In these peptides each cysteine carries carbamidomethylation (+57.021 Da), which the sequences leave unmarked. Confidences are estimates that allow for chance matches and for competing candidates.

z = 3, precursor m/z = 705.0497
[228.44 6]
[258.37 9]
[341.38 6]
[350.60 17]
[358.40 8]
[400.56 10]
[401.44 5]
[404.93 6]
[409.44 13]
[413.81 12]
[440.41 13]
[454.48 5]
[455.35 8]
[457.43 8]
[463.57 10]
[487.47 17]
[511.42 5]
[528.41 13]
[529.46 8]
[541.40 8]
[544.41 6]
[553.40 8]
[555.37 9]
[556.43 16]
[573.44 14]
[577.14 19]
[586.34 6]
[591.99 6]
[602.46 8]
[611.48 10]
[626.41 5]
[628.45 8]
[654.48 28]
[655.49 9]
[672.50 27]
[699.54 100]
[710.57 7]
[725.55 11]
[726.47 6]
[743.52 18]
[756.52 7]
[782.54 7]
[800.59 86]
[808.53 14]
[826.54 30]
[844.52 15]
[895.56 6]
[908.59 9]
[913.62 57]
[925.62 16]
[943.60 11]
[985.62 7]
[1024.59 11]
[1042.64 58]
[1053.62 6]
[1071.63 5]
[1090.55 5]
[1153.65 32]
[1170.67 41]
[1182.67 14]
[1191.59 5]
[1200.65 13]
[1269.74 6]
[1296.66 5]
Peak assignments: y(3)-18 341.38, y(7)(2+) 350.60, y(9)(2+) 457.43, y(5) 487.47, b(5)-18 555.37, b(5)-17 556.43, b(5) 573.44, y(11)-18(2+) 577.14, b(11)-18(2+) 591.99, y(6) 602.46, y(12)-18(2+) 626.41, b(6)-18 654.48, b(6) 672.50, y(7) 699.54, b(7)-18 725.55, b(7) 743.52, b(14)(2+) 756.52, y(8)-18 782.54, y(8) 800.59, b(8)-18 826.54, b(8) or y(16)(2+) 844.52, y(9)-18 895.56, y(9) 913.62, b(9)-18 925.62, b(9) 943.60, y(10) 1042.64, b(10)-18 1053.62, b(10) 1071.63, y(11) 1170.67, b(11)-18 1182.67, b(11) 1200.65, y(12) 1269.74
Best hit: QSPLFVATVQEITPDGAVIK
How sure: good, 90%
Modifications: none
Elemental formula: C96H157N23O30
Mass error: -9.2 ppm
Explained intensity: 71%
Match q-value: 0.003
Observed mass: 2112.127 Da

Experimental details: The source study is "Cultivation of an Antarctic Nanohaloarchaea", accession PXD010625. Experimental condition: run type: fraction series; organism: Candidatus Nanohaloarchaeum antarcticus with Halorubrum lacusprofundi (enrichment co-culture); material: cells (whole cell protein extract); extract: SDS-PAGE gel slice, in-gel trypsin digest; fraction: gel slice 52-95 kDa. Protease for the digest: trypsin. Acquired on Orbitrap Fusion Lumos. Low-resolution MS/MS; allow 0.5 m/z on fragment masses.